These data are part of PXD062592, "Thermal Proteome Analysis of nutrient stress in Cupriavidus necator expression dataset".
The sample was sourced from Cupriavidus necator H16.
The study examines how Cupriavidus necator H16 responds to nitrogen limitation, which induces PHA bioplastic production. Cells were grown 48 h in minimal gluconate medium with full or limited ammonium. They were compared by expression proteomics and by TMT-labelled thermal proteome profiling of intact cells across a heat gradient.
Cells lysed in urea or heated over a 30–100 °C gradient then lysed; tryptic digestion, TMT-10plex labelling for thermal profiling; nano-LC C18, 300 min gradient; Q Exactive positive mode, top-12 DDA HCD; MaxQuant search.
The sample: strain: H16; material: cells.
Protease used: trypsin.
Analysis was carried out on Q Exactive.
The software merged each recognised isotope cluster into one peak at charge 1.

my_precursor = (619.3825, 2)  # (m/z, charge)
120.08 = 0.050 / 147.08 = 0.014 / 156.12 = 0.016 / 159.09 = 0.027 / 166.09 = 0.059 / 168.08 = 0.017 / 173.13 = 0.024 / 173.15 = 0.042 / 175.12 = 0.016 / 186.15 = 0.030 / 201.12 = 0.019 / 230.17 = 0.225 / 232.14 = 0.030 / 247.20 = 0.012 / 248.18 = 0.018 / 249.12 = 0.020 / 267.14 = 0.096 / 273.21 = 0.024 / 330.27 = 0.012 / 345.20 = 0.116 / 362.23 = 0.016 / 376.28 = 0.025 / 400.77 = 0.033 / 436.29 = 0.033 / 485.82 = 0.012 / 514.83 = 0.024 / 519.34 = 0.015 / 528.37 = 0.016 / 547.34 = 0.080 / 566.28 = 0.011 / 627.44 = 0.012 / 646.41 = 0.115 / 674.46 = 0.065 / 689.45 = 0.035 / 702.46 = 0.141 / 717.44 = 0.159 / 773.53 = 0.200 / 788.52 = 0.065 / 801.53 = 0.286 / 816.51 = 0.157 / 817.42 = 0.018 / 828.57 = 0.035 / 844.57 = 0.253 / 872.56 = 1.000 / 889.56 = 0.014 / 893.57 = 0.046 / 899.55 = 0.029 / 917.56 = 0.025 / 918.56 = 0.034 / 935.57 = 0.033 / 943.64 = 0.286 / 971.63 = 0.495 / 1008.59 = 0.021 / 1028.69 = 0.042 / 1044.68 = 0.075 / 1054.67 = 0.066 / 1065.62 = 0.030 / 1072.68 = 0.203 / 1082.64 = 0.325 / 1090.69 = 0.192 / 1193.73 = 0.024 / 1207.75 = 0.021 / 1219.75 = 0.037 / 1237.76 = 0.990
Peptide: [TMT6plex]-DK[TMT6plex]VAVTF
Assignment confidence: 99%
Elemental formula: C52[13C]8H98N10[15N]2O15 | Cleavages seen: 6 of 6 | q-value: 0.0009 | Measured neutral mass: 1236.750 Da | Order not shown by the fragments: none
Assignments: imm F at 120.08, y1 at 166.09, int. VT-CO at 173.13, int. VT at 201.12, tag ion at 230.17, y2-H2O at 249.12, y2 at 267.14, b1 at 345.20, int. K[TMT6plex]VA at 528.37, int. K[TMT6plex]VAV at 627.44, a2 at 674.46, b2 at 702.46, a3 at 773.53, b3 at 801.53, a4 at 844.57, b4 at 872.56, y6 at 893.57, a5 at 943.64, b5 at 971.63, a6 at 1044.68, b6-H2O at 1054.67, b6 at 1072.68, p at 1237.76